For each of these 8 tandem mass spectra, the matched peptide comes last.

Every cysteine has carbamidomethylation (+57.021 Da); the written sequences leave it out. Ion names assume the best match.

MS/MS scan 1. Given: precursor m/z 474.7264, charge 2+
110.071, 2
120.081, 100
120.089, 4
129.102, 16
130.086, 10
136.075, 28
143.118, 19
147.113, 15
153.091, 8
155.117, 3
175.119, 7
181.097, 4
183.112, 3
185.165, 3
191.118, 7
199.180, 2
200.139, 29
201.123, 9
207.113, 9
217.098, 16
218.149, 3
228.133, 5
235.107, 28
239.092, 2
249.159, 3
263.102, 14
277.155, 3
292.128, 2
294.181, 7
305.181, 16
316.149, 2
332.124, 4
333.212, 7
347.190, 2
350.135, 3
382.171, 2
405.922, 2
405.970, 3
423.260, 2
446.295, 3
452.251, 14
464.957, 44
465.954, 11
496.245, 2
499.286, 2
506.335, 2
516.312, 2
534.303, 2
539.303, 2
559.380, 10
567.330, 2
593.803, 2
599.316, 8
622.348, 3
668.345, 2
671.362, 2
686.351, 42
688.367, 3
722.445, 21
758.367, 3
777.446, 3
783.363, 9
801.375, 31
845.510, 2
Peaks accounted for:
| m/z | ion |
|---|---|
| 120.081 | immonium F |
| 129.102 | y1-H2O |
| 130.086 | y1-NH3 |
| 147.113 | y1 |
| 200.139 | y2-H2O |
| 201.123 | y2-NH3 |
| 218.149 | y2 |
| 235.107 | a2 |
| 263.102 | b2 |
| 305.181 | y3 |
| 332.124 | b3-H2O |
| 350.135 | b3 |
| 452.251 | y4 |
| 599.316 | y5 |
| 668.345 | y6-H2O |
| 686.351 | y6 |
| 783.363 | y7-H2O |
| 801.375 | y7 |
Peptide: FDSFFSAK [99%]
Monoisotopic mass: 947.4389 Da | Explained intensity: 56%

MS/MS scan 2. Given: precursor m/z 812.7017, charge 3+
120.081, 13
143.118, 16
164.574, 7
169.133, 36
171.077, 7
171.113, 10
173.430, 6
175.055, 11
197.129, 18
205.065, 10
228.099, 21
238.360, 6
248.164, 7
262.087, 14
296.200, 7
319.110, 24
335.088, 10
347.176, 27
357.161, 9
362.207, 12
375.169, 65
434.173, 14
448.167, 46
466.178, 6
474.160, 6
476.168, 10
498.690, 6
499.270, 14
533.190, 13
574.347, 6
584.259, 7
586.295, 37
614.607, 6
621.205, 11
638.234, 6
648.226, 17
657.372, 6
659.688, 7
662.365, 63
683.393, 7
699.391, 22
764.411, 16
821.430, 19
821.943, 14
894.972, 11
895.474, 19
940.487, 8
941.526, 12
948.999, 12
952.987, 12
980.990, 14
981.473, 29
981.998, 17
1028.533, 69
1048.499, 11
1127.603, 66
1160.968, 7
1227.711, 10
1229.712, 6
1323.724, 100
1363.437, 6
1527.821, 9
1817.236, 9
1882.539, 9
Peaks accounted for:
| m/z | ion |
|---|---|
| 120.081 | immonium F |
| 248.164 | y2 |
| 296.200 | PVV internal |
| 362.207 | y3 |
| 499.270 | y4 |
| 586.295 | y5 |
| 662.365 | y12(2+) |
| 699.391 | y6 |
| 1028.533 | y9 |
| 1127.603 | y10 |
| 1323.724 | y12 |
Peptide: CGLCGDFN(deam)GMPVVSELLSHNTK [90%]
Monoisotopic mass: 2435.0920 Da | Explained intensity: 36%

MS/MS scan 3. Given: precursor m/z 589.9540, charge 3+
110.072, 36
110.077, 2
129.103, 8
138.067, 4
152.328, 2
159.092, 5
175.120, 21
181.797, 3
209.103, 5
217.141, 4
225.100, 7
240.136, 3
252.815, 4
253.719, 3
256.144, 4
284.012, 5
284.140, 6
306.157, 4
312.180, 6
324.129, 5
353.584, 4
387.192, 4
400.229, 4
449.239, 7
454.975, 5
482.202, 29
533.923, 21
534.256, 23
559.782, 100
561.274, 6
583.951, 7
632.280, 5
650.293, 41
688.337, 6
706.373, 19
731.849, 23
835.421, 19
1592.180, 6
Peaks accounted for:
| m/z | ion |
|---|---|
| 110.072 | immonium H |
| 159.092 | immonium W |
| 175.120 | y1 |
| 209.103 | AH internal |
| 225.100 | HS internal |
| 256.144 | PW-CO internal |
| 284.140 | PW internal |
| 306.157 | b3 |
| 312.180 | y2 |
| 387.192 | EKE internal |
| 449.239 | y3 |
| 533.923 | y13(3+) |
| 534.256 | y13(3+)+i |
| 559.782 | y8(2+) |
| 583.951 | precursor-H2O(3+) |
| 632.280 | b7-H2O |
| 650.293 | b7 |
| 688.337 | y11(2+) |
| 706.373 | y5 |
| 731.849 | y12(2+) |
| 835.421 | y6 |
Peptide: PAHSAADPWEKEHHR [99%]
Monoisotopic mass: 1766.8237 Da | Explained intensity: 79%

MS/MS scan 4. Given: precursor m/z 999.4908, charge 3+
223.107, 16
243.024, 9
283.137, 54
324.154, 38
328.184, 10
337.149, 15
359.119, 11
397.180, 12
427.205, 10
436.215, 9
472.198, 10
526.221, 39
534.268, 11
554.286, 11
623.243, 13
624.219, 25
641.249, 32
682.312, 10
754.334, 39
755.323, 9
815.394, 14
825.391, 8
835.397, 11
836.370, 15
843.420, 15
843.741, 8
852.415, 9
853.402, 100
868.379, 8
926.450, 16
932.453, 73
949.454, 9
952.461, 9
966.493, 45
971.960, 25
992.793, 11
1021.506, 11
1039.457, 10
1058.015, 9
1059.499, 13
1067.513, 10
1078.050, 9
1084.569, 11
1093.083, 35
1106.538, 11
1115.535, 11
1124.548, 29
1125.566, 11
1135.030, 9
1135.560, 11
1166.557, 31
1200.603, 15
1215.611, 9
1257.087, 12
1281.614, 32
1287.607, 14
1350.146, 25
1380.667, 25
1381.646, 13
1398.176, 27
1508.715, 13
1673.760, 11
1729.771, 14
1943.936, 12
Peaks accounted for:
| m/z | ion |
|---|---|
| 223.107 | y2 |
| 283.137 | PGQ internal |
| 324.154 | y3 |
| 328.184 | DLV internal |
| 359.119 | NED internal |
| 397.180 | PGQN internal |
| 526.221 | PGQNE internal |
| 641.249 | PGQNED internal |
| 682.312 | y12-NH3(2+) |
| 932.453 | y25(3+) |
| 971.960 | y17(2+) |
| 1021.506 | y18(2+) |
| 1078.050 | y19(2+) |
| 1135.560 | y20(2+) |
| 1166.557 | y10 |
| 1215.611 | b22(2+) |
| 1257.087 | y22(2+) |
| 1281.614 | y11 |
| 1380.667 | y12 |
| 1398.176 | y25(2+) |
| 1508.715 | y13 |
Peptide: SLPGQNEDLVLTGYQVDKNKDDELTGF at M+1 [90%]
Monoisotopic mass: 2994.4458 Da | Explained intensity: 41%

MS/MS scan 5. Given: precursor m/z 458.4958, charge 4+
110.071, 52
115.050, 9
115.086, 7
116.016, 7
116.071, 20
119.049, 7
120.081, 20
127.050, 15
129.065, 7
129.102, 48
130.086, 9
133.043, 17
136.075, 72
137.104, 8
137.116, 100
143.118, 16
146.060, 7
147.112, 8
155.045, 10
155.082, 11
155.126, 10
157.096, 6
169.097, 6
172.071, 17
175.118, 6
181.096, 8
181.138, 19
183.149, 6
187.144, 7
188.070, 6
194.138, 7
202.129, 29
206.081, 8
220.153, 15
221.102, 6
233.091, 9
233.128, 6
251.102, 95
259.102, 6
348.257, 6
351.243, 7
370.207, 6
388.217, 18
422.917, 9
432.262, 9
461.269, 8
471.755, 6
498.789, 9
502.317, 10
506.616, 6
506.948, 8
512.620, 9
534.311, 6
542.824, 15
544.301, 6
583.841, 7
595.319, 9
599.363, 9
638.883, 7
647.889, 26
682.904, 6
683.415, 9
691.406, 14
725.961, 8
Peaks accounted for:
| m/z | ion |
|---|---|
| 110.071 | immonium H |
| 120.081 | immonium F |
| 129.102 | y1-H2O |
| 130.086 | y1-NH3 |
| 136.075 | immonium Y |
| 147.112 | y1 |
| 251.102 | a2 |
| 259.102 | GNS internal |
| 370.207 | y4-H2O |
| 388.217 | y4 |
| 432.262 | y11(3+) |
| 461.269 | y12(3+) |
| 534.311 | y9-NH3(2+) |
| 542.824 | y9(2+) |
| 599.363 | y10(2+) |
| 638.883 | y11-H2O(2+) |
| 647.889 | y11(2+) |
| 691.406 | y12(2+) |
Peptide: DYGNSPLHRFKKPGSK [90%]
Monoisotopic mass: 1829.9537 Da | Explained intensity: 45%

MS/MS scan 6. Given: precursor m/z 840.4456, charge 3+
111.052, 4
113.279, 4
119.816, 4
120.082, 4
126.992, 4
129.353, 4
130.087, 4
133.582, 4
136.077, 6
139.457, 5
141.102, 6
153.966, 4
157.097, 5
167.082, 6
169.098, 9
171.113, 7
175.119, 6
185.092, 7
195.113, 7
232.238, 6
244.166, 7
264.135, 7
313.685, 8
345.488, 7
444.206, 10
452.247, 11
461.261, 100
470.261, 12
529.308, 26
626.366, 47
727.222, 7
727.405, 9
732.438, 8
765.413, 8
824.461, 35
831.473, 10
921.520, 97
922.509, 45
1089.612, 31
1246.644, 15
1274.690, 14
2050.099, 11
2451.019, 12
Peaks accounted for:
| m/z | ion |
|---|---|
| 141.102 | AP-CO internal |
| 157.097 | PS-CO internal |
| 167.082 | PS-H2O internal |
| 169.098 | AP internal |
| 171.113 | GL internal |
| 175.119 | y1 |
| 185.092 | PS internal |
| 195.113 | PP internal |
| 313.685 | y6(2+) |
| 452.247 | PPGSL internal |
| 461.261 | y9(2+) |
| 529.308 | y5 |
| 626.366 | y6 |
| 727.405 | y7 |
| 824.461 | y8 |
| 921.520 | y9 |
| 1089.612 | y11 |
| 1246.644 | b13 |
Peptide: ADPGLEHLLASAAPSPAPPTPPGSLR [90%]
Monoisotopic mass: 2518.3180 Da | Explained intensity: 67%

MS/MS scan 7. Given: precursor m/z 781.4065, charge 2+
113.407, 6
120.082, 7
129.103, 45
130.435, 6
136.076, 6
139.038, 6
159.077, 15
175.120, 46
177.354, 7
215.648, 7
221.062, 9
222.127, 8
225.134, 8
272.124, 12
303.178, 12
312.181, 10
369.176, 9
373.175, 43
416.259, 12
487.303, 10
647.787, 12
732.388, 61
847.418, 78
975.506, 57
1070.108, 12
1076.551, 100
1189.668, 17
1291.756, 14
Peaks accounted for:
| m/z | ion |
|---|---|
| 159.077 | b2 |
| 175.120 | y1 |
| 272.124 | GVD internal |
| 303.178 | y2 |
| 373.175 | b4 |
| 416.259 | y3 |
| 487.303 | y4 |
| 732.388 | y6 |
| 847.418 | y7 |
| 975.506 | y8 |
| 1076.551 | y9 |
Peptide: TGVDLTKDNMALQR [99%]
Monoisotopic mass: 1560.7930 Da | Explained intensity: 70%

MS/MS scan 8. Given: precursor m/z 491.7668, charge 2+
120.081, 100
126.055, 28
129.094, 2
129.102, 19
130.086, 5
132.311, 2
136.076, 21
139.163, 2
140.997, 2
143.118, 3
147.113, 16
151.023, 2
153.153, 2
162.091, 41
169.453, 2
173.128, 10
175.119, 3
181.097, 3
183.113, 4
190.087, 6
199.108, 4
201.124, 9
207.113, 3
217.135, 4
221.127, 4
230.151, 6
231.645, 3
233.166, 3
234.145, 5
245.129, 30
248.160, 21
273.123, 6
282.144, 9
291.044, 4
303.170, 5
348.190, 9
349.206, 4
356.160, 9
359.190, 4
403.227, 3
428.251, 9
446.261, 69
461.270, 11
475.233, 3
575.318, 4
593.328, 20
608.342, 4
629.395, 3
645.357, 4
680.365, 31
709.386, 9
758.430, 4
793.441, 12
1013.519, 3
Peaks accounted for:
| m/z | ion |
|---|---|
| 120.081 | immonium F |
| 129.102 | y1-H2O |
| 130.086 | y1-NH3 |
| 147.113 | y1 |
| 162.091 | a1 |
| 173.128 | LS-CO internal |
| 181.097 | PT-H2O internal |
| 183.113 | LS-H2O internal |
| 190.087 | b1 |
| 199.108 | PT internal |
| 201.124 | LS internal |
| 217.135 | FP-CO internal |
| 230.151 | y2-H2O |
| 245.129 | FP internal |
| 248.160 | y2 |
| 303.170 | b2 |
| 348.190 | LSF internal |
| 349.206 | y3 |
| 428.251 | y4-H2O |
| 446.261 | y4 |
| 575.318 | y5-H2O |
| 593.328 | y5 |
| 680.365 | y6 |
| 793.441 | y7 |
Peptide: (ac)-FLSFPTTK [99%]
Monoisotopic mass: 981.5171 Da | Explained intensity: 73%

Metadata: Source species: Homo sapiens. Fragmentation: HCD.